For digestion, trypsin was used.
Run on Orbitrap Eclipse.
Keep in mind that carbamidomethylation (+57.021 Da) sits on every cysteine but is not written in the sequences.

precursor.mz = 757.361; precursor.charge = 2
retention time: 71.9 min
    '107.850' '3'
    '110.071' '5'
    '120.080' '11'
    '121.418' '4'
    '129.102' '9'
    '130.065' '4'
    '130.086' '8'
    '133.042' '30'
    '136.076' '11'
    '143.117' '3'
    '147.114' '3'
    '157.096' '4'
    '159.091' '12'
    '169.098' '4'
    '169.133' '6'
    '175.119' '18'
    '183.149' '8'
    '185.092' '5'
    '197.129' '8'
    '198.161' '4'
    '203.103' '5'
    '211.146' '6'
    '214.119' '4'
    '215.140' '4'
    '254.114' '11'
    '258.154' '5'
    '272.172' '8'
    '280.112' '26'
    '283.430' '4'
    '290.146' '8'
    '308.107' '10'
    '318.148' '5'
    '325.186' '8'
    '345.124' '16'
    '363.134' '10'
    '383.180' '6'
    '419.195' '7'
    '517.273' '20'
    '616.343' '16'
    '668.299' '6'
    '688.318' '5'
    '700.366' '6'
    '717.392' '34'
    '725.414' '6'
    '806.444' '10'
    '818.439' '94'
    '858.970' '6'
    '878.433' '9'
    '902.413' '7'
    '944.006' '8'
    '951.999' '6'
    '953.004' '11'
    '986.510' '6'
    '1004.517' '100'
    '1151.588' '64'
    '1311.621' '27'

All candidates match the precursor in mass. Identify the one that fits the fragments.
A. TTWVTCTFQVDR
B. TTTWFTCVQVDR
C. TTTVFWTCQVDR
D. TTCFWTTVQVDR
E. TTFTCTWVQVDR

TTCFWTTVQVDR, candidate D. b and y ions matched to peaks: 5 for A, 6 for B, 5 for C, 11 for D and 6 for E.

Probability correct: 99%
What each peak is:
120.080 → Imm-F
133.042 → Imm-C(cam)
159.091 → Imm-W
175.119 → y1
185.092 → b2-H2O
203.103 → b2
280.112 → int. CF-CO
290.146 → y2
308.107 → int. CF
345.124 → b3-H2O
363.134 → b3
517.273 → y4
616.343 → y5
700.366 → y6-NH3
717.392 → y6
818.439 → y7
986.510 → y8-H2O
1004.517 → y8
1151.588 → y9
1311.621 → y10